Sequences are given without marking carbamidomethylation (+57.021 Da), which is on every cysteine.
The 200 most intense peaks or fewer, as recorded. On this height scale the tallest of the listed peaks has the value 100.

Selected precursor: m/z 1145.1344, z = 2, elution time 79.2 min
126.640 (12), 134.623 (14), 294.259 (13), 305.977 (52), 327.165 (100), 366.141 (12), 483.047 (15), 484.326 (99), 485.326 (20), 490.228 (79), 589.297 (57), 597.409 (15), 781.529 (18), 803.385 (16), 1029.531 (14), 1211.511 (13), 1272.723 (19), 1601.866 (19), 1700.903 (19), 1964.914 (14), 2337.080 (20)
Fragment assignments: b3+ 327.165, y4+ 484.326, y4+ isotope 485.326, b4+ 490.228, b5+ 589.297, y5+ 597.409, y7+ 781.529, b7+ 803.385, y11+ 1272.723, y14+ 1601.866
Top hit: (+42.01)-VGQYVVDLTSFEQLALPVLR
Chance of being right: 0.40
Other candidates: -
Observed mass: 2288.254 Da

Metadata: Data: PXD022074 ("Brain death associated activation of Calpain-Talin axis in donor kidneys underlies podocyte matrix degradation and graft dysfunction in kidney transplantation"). Taxonomy: Homo sapiens. Sample details: run type: fraction series; material: kidney cortex biopsy, pooled; fraction: gel slice 20. The proteins were cleaved with trypsin. The measurements were made on Q Exactive HF.